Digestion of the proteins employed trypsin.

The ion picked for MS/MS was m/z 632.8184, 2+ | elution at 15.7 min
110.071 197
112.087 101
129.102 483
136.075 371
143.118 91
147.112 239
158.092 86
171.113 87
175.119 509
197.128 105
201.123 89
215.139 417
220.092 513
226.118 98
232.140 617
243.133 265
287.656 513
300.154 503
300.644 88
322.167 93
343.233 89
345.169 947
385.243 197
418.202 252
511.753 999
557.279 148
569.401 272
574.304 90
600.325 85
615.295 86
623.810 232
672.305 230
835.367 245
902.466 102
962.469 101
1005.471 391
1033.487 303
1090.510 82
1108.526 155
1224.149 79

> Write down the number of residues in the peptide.
11 residues.

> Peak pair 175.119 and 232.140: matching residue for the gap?
A residue mass of 57.021, that of glycine (G), matches the observed gap of 57.021.

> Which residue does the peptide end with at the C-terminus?
The residue is arginine (R).

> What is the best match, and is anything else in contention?
LEGLYDRGEGR
Probability: 0.99
Could also be: none in contention

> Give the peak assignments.
immonium R-NH3 (112.087) | immonium Y (136.075) | int(GL-CO) (143.118) | y1-NH3 (158.092) | int(GL) (171.113) | y1 (175.119) | a2 (215.139) | y2 (232.140) | b2 (243.133) | y5++ (287.656) | b3 (300.154) | y6++ (345.169) | y4 (418.202) | y9++ (511.753) | y5-NH3 (557.279) | y5 (574.304) | prec-H2O++ (623.810) | y6-NH3 (672.305) | y7-NH3 (835.367) | y9-NH3 (1005.471) | b9 (1033.487) | b10 (1090.510)

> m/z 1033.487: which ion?
m/z 1033.487 = b9; the first 9 residues (LEGLYDRGE), charge 1+.

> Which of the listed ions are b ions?
b2, b3, b9 and b10.